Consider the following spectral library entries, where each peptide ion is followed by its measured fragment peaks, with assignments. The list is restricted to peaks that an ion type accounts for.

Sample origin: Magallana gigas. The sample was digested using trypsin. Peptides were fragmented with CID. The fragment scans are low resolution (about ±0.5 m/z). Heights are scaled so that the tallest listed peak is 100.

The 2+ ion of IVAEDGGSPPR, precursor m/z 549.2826
185.2 (9) <a2> / 213.2 (13) <b2>
284.2 (6) <b3> / 369.3 (65) <y3>
370.4 (5) <y3 13C> / 413.3 (7) <b4>
434.4 (6) <y9-H2O 2+> / 443.3 (19) <y9 2+>
456.2 (10) <y4> / 513.4 (13) <y5>
514.4 (5) <y5 13C> / 528.4 (11) <b5>
529.4 (5) <b5 13C> / 540.5 (59) <prec-H2O 2+>
567.4 (7) <b6-H2O> / 570.4 (24) <y6>
685.5 (27) <y7> / 686.6 (5) <y7 13C>
711.3 (17) <b8-H2O> / 729.3 (29) <b8>
730.4 (7) <b8 13C> / 814.5 (16) <y8>
867.4 (6) <y9-H2O> / 885.4 (100) <y9>
886.5 (24) <y9 13C>
ID confidence: confident

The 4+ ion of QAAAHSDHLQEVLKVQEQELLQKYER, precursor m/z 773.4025
467.3 (8) <y3> / 595.4 (10) <y4>
756.0 (6) <b14-H2O 2+> / 764.9 (100) <b14 2+>
782.0 (5) <y12 2+> / 804.5 (28) <y19 3+>
846.1 (10) <y13 2+> / 871.9 (33) <y21 3+>
902.5 (9) <y14 2+> / 941.2 (9) <y23 3+>
952.0 (6) <y15 2+> / 1080.9 (9) <y17 2+>
ID confidence: confident

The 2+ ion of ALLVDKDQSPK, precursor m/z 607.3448
185.1 (8) <b2> / 244.2 (12) <y2>
298.2 (10) <b3> / 441.3 (21) <y4-H2O>
459.2 (74) <y4> / 460.3 (8) <y4 13C>
506.5 (7) <y9-H2O 2+> / 512.3 (8) <b5>
515.5 (100) <y9 2+> / 572.2 (16) <y10 2+>
574.4 (21) <y5> / 598.7 (82) <prec-H2O 2+>
702.4 (33) <y6> / 703.4 (8) <y6 13C>
737.4 (7) <b7-H2O> / 755.5 (64) <b7>
756.5 (19) <b7 13C> / 817.5 (69) <y7>
818.6 (18) <y7 13C> / 916.5 (41) <y8>
917.6 (18) <y8 13C> / 970.5 (14) <b9>
1029.6 (17) <y9> / 1030.6 (7) <y9 13C>
ID confidence: confident

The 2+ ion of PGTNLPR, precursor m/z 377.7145
175.1 (2) <y1> / 272.3 (6) <y2>
369.0 (100) <prec-H2O 2+> / 499.5 (4) <y4>
600.5 (6) <y5> / 601.5 (3) <y5 13C>
657.5 (6) <y6>
ID confidence: confident

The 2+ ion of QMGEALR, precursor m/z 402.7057
175.2 (7) <y1> / 288.3 (5) <y2>
359.3 (13) <y3> / 393.8 (100) <prec-H2O 2+>
429.2 (3) <b4-NH3> / 500.1 (3) <b5-NH3>
545.4 (5) <y5> / 613.2 (5) <b6-NH3>
ID confidence: confident